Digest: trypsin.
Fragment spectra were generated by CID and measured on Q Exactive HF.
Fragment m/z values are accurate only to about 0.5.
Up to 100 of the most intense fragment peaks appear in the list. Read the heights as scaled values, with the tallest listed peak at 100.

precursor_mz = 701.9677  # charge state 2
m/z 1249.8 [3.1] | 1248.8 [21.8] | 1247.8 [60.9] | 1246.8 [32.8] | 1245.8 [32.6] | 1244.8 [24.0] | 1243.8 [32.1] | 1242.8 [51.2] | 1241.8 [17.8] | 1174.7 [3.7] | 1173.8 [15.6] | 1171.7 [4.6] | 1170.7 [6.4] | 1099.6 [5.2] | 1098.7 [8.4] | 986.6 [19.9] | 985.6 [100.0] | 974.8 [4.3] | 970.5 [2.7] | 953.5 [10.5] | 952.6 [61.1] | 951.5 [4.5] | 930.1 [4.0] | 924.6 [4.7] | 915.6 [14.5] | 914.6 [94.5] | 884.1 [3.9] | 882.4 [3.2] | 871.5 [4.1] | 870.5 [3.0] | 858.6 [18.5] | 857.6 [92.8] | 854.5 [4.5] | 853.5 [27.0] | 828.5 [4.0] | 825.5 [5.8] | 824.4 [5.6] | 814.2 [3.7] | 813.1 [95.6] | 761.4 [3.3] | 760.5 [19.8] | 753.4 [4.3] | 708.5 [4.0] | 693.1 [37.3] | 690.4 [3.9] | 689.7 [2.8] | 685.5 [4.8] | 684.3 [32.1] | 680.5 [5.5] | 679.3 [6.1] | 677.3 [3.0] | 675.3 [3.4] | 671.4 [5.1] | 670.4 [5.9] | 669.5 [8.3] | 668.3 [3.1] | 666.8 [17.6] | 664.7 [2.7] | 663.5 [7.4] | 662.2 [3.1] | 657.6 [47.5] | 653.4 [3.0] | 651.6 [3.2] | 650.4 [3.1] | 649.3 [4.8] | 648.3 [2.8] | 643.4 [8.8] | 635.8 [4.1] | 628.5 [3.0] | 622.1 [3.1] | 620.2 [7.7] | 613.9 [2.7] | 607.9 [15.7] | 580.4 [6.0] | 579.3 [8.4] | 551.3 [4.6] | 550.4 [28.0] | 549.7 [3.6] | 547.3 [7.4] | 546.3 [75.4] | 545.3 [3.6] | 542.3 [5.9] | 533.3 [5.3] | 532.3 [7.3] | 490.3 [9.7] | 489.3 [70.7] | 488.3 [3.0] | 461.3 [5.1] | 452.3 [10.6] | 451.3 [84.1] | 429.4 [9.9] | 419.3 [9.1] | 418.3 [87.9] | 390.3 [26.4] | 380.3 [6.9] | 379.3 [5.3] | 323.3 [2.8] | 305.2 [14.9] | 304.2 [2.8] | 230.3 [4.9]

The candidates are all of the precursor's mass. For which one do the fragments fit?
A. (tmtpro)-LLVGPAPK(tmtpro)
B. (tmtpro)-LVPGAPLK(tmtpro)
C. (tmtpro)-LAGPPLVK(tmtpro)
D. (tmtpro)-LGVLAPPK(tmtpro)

C

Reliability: almost certain, 99%
Fragment ions:
a(1) 390.3
b(1) 418.3
b(1) isotope 419.3
y(5) 2+ 429.4
y(1) 451.3
y(1) isotope 452.3
a(2) 461.3
b(2) 489.3
b(2) isotope 490.3
b(3) 546.3
b(3) isotope 547.3
y(2) 550.4
y(2) isotope 551.3
b(4) 643.4
y(3) 663.5
y(3) isotope 664.7
p-H2O 2+ 693.1
y(4) 760.5
y(4) isotope 761.4
a(6) 825.5
b(6) 853.5
b(6) isotope 854.5
y(5) 857.6
y(5) isotope 858.6
y(6) 914.6
y(6) isotope 915.6
a(7) 924.6
b(7) 952.6
b(7) isotope 953.5
y(7) 985.6
y(7) isotope 986.6